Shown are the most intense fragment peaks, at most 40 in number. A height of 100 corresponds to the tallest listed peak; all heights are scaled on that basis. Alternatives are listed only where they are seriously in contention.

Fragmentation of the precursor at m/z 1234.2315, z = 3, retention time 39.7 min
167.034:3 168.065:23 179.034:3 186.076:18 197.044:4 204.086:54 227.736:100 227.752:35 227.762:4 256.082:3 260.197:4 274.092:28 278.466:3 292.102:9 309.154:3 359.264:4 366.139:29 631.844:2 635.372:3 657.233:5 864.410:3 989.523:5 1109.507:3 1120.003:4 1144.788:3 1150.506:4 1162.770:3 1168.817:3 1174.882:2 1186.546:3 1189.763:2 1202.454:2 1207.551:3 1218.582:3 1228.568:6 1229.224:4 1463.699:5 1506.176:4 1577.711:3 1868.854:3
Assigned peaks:
- 260.20: y(2)+
- 359.26: y(3)+
- 635.37: y(5)+
- 864.41: b(8)+
- 989.52: y(8)+
- 1109.51: y(20)++
- 1218.58: y(10)+
- 1228.57: parent-NH3+++
- 1463.70: y(13)+
- 1577.71: y(14)-NH3+
Hits:
* YGSLNSLESTSSSGIGSYSTQMSGTDNPEQFEVLK (weak)
Precursor neutral mass: 3699.673 Da

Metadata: Peptides were generated by digestion with trypsin. Peptide fragmentation: HCD.